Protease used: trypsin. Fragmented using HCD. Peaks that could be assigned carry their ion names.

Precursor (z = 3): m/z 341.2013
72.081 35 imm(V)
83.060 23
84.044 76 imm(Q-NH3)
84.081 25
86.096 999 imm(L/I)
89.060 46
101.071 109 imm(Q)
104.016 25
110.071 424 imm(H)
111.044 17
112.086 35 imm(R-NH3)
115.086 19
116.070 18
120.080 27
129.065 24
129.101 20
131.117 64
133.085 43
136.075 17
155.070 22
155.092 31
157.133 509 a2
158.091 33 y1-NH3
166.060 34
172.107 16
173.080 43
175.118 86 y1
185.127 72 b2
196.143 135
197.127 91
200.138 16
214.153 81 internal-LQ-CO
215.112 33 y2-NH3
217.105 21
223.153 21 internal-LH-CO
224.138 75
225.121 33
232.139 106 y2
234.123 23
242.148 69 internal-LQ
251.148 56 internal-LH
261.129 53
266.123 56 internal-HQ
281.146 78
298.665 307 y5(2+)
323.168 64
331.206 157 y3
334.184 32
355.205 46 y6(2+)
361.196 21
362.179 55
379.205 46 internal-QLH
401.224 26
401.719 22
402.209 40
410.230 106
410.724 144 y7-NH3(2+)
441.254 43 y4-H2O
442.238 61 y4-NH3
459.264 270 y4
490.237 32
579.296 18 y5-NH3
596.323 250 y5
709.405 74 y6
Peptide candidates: {"ALQLHQVGR": 0.99}
Theoretical neutral mass: 1020.5829 Da
Cleavages seen: 7 of 8
Observed mass: 1020.582 Da
Cleavage: one end was not made by the enzyme
Residues whose order the peaks leave open: A1-L2